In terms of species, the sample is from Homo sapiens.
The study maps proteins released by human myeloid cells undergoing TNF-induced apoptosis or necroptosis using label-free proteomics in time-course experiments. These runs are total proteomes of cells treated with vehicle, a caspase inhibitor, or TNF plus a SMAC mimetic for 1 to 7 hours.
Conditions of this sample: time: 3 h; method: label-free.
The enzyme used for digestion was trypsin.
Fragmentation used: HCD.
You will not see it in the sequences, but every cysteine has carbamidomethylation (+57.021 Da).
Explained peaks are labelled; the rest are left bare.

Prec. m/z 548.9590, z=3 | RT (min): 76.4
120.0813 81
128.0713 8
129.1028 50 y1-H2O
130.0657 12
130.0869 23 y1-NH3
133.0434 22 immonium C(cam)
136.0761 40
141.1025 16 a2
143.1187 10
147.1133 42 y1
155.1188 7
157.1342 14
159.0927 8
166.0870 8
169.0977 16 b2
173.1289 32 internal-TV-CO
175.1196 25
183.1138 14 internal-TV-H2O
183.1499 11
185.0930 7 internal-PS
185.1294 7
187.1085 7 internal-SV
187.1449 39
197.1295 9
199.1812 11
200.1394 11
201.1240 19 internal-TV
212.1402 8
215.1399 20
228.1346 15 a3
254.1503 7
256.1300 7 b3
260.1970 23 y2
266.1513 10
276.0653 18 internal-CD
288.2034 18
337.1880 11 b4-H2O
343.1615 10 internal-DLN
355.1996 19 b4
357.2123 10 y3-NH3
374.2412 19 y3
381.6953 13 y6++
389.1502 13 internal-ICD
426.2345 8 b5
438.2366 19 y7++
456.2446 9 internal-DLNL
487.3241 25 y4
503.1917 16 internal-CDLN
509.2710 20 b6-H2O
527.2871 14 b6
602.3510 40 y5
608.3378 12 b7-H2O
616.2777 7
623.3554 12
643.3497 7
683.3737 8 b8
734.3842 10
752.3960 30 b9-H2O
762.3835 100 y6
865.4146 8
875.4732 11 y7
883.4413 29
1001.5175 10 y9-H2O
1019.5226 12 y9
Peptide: APSVATVGSICDLNLK
Assignment confidence: firm, 99%
Matched intensity: 63%
Taxon: Homo sapiens
Observed mass: 1643.855 Da
Order taken from the database: A1-P2